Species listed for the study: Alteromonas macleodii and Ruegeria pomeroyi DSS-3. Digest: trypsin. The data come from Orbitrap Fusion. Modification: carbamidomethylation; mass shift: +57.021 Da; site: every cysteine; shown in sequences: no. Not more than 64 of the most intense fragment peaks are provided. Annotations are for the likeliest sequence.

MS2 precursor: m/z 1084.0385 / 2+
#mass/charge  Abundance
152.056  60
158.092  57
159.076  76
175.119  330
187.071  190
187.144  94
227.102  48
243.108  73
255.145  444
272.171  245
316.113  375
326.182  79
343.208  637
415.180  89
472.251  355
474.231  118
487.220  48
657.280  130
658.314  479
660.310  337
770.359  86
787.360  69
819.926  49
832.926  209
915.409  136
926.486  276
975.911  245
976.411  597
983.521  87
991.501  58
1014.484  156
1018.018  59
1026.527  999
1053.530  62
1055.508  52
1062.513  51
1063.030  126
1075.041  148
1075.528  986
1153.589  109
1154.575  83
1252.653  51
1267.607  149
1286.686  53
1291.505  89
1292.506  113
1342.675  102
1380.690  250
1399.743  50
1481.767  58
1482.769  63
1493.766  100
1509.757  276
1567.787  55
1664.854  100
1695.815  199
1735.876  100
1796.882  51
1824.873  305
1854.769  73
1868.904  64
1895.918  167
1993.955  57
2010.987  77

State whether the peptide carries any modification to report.
No modifications to list.

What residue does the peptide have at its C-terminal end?
It is arginine (R).

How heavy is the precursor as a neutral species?
First m/z − 1.00728, then × 2: 2166.062 Da.

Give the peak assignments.
175.119 is y1 +R, 272.171 is y2 +P, 343.208 is y3 +A, 472.251 is y4 +E, 658.314 is y6 +GE, 787.360 is y7 +E, 915.409 is y8 +Q, 1014.484 is y9 +V, 819.926 is y14^2, 926.486 is y16^2 +VN, 1026.527 is y18^2 +AE, 187.071 is b2 +DA, 316.113 is b3 +E, 415.180 is b4 +V, 657.280 is b6 +NQ, 770.359 is b7 +I, 1153.589 is b10 +LNR, 1252.653 is b11 +V, 1509.757 is b13 +QE, 1695.815 is b15 +GE, 1824.873 is b16 +E, 1895.918 is b17 +A, 158.092 is y1-NH3, 255.145 is y2-NH3, 326.182 is y3-NH3, 1267.607 is y11-NH3, 1380.690 is y12-NH3, 1493.766 is y13-NH3, 1735.876 is y15-NH3, 1018.018 is y18-NH3^2, 159.076 is a2, 1481.767 is a13, 1796.882 is a16, 1075.041 is parent-H2O^2, 1075.528 is parent-NH3^2, 243.108 is int. NQ, 1482.769 is a13 M+1

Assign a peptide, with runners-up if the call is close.
DAEVNQILNRVQEGEEAPR, probability 0.99

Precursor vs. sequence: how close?
That is an error of -1.9 ppm, since the calculated m/z is 1084.0405.